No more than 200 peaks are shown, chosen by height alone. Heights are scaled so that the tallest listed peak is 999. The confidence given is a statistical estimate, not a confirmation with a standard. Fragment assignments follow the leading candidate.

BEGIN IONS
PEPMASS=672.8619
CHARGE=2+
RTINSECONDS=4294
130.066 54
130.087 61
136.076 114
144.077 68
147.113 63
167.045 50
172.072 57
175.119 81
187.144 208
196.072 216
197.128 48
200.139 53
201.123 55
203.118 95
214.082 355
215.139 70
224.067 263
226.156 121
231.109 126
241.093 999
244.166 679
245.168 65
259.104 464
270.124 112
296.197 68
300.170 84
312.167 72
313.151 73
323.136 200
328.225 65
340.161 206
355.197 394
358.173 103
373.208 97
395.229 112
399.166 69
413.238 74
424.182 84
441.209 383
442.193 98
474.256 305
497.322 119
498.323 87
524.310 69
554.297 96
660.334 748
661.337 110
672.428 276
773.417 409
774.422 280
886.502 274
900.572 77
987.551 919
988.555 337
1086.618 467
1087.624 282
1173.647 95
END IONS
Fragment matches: 130.087 y1-NH3 | 144.077 a1 | 147.113 y1 | 172.072 b1 | 187.144 internal-TL-CO | 197.128 internal-TL-H2O | 201.123 internal-VT | 215.139 internal-TL | 226.156 y2-H2O | 231.109 a2 | 241.093 b2-H2O | 244.166 y2 | 245.168 y2 isotope | 259.104 b2 | 300.170 internal-IW | 328.225 internal-TLI | 340.161 b3-H2O | 355.197 y3-H2O | 358.173 b3 | 373.208 y3 | 441.209 b4-H2O | 442.193 b4-NH3 | 474.256 y4 | 554.297 b5-H2O | 660.334 y5 | 661.337 y5 isotope | 773.417 y6 | 774.422 y6 isotope | 886.502 y7 | 987.551 y8 | 988.555 y8 isotope | 1086.618 y9 | 1087.624 y9 isotope | 1173.647 y10
Proposed peptide: (+57.02)-NSVTLIWTEPK (fairly high)
Modifications: carbamidomethylation on the N-terminus | Monoisotopic mass: 1343.7085 Da | Error: +0.5 ppm | Explained intensity: 76% | Cleavages seen: 10 of 10 | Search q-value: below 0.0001 | From protein: Titin (Ttn, A2ASS6) | Protein positions: 22077-22087 | Observed mass: 1343.709 Da | Residues the ladder does not order: none

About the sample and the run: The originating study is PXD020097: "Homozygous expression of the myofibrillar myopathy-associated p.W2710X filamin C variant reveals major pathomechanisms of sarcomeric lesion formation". Taxonomy: Mus musculus. Sample conditions: material: soleus muscle fiber sarcoplasm, laser-microdissected; extract: tryptic digest. The peptides result from digestion with trypsin. Spectra were acquired on Q Exactive.